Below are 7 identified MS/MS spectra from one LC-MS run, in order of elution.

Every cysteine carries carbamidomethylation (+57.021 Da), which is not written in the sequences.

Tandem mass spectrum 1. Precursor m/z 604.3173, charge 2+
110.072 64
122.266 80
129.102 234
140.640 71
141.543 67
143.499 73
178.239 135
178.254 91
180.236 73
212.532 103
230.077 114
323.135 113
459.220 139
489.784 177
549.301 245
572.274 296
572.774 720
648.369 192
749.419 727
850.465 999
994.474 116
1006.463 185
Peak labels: 230.077: b2, 459.220: b4, 489.784: y9++, 549.301: y5, 648.369: y6, 749.419: y7, 850.465: y8
What it could be:
#1 NDKTTVLSSSR (confidence 99%)

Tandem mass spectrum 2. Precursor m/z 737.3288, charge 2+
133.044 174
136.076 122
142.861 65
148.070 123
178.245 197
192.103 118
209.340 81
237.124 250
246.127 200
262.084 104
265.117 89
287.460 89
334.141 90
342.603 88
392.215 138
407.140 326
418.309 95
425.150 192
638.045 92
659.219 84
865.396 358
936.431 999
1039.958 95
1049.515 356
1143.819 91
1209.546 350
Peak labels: 133.044: immonium C(cam), 136.076: immonium Y, 237.124: a2, 262.084: int. TC, 265.117: b2, 392.215: y4, 407.140: b3-H2O, 425.150: b3, 865.396: y8, 936.431: y9, 1049.515: y10, 1209.546: y11
What it could be:
#1 YTCIAENTEGTSK (confidence 90%)

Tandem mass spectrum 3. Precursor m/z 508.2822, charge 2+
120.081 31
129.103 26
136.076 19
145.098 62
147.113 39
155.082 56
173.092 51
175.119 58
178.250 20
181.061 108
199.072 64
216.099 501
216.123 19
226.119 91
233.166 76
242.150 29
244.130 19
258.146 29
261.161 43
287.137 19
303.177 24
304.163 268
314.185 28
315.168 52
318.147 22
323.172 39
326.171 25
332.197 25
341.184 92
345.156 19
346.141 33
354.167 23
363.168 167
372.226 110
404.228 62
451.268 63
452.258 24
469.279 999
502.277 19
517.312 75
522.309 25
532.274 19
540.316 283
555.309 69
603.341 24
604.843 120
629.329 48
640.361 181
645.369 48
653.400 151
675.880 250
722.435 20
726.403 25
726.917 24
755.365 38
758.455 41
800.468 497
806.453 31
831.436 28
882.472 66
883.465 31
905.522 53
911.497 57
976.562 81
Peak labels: 120.081: immonium F, 129.103: y1-H2O, 147.113: y1, 199.072: b2-NH3, 216.099: b2, 226.119: int. PQ, 233.166: int. FL-CO, 258.146: y2-NH3, 261.161: int. FL, 323.172: int. PPQ, 332.197: int. FLA, 345.156: b3-H2O, 346.141: b3-NH3, 363.168: b3, 372.226: y3, 451.268: y4-H2O, 469.279: y4, 540.316: y5, 653.400: y6, 800.468: y7, 911.497: y8-NH3
What it could be:
#1 SQFLAPPQK (confidence 99%)

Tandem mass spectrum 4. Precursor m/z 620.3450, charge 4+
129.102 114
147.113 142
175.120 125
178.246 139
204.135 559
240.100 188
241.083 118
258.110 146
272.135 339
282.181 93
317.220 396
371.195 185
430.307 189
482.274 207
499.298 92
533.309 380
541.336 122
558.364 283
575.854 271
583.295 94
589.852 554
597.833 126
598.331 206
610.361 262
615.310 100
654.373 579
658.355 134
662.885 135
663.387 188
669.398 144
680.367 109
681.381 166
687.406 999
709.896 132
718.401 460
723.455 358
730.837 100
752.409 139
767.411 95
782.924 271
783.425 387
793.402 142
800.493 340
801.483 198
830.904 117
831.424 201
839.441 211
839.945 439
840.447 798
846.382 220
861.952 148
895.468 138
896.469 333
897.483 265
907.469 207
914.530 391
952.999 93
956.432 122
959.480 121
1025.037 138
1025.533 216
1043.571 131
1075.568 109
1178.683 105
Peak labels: 129.102: y1-H2O, 147.113: y1, 204.135: y2, 240.100: int. EQ-H2O, 258.110: int. EQ, 272.135: b2, 317.220: y3, 371.195: int. IEQ, 430.307: y4, 482.274: b4, 533.309: b10++, 541.336: y5-NH3, 558.364: y5, 589.852: b11++, 610.361: b5, 654.373: b12++, 669.398: y6-H2O, 687.406: y6, 709.896: b13-NH3++, 718.401: b13++, 723.455: b6, 782.924: b14++, 783.425: b14++ isotope, 800.493: y7, 831.424: b15-NH3++, 839.945: b15++, 840.447: b15++ isotope, 914.530: y8, 1025.037: b18++, 1025.533: b18++ isotope, 1043.571: y9, 1178.683: b11
What it could be:
#1 RDPLKLPSTGIEQENIEQIIGK (confidence 99%)

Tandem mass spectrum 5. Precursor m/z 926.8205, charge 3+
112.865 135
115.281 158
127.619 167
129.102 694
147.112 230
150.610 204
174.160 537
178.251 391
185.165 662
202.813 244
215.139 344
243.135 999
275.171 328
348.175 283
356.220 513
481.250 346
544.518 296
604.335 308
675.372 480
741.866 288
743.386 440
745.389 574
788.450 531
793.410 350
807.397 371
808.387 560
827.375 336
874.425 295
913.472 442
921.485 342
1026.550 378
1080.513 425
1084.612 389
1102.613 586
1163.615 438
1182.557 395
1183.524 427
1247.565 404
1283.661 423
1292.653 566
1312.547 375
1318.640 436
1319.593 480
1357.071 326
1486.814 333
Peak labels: 129.102: y1-H2O, 147.112: y1, 185.165: a2, 275.171: y2, 604.335: y5, 675.372: y6, 788.450: y7, 913.472: b8, 1026.550: b9, 1084.612: y10-H2O, 1102.613: y10, 1163.615: b10, 1283.661: y23++, 1292.653: b11, 1486.814: y14
What it could be:
#1 VLDDVDKQLHEPSTVTNVLATVEQK (confidence 90%)

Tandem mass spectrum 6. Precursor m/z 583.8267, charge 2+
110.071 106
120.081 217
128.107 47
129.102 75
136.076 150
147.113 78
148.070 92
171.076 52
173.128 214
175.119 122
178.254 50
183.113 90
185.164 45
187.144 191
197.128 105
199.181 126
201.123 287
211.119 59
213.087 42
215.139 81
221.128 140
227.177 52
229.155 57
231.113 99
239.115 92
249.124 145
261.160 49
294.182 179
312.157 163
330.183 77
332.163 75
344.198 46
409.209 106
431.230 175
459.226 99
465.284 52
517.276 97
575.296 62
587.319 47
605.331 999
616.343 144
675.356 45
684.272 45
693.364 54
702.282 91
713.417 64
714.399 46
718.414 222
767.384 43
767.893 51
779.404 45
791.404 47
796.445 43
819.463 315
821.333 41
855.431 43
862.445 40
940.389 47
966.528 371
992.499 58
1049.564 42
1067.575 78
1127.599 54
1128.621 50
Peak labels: 120.081: immonium F, 129.102: y1-H2O, 147.113: y1, 173.128: a2, 183.113: b2-H2O, 187.144: int. TI-CO, 197.128: int. PV, 201.123: b2, 215.139: int. TI, 221.128: int. TF-CO, 231.113: int. TF-H2O, 249.124: int. TF, 294.182: y2, 312.157: int. PVD, 330.183: b3-H2O, 409.209: y3, 431.230: b4-H2O, 459.226: int. PVDF, 587.319: y5-H2O, 605.331: y5, 718.414: y6, 819.463: y7, 966.528: y8, 1049.564: y9-H2O, 1067.575: y9
What it could be:
#1 VTFTIPVDFK (confidence 99%)

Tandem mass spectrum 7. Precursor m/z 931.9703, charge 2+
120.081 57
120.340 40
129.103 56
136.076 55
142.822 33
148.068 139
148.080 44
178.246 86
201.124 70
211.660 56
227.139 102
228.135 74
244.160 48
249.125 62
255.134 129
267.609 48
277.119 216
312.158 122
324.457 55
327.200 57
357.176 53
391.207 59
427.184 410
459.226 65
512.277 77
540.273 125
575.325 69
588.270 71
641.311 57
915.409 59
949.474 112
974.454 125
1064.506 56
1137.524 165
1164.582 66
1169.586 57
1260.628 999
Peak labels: 120.081: immonium F, 249.125: a2, 277.119: b2, 312.158: int. PVD, 327.200: int. LNV, 357.176: int. ELN, 641.311: int. PVDSIE, 949.474: y8, 1064.506: y9, 1260.628: y11
What it could be:
#1 FELNVPVDSIELCATR (confidence 90%)

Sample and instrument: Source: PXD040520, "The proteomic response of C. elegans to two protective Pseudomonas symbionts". Taxon: Caenorhabditis elegans. About 1,500 worms per replicate were lysed with SDS/guanidinium buffer, sonicated with glass beads, reduced, alkylated and digested by SP3. Label-free DDA HCD nanoLC-MS/MS used a 2 h gradient on a 50 cm C18 column with an Orbitrap Fusion Lumos. The sample: material: whole body; genotype: wild type; treatment: Escherichia coli OP50 (control); time: 12 h post L4 (young adult); medium: peptone-free medium plates. Cleavage enzyme: trypsin. Recorded with HCD fragmentation (instrument: Orbitrap Fusion Lumos).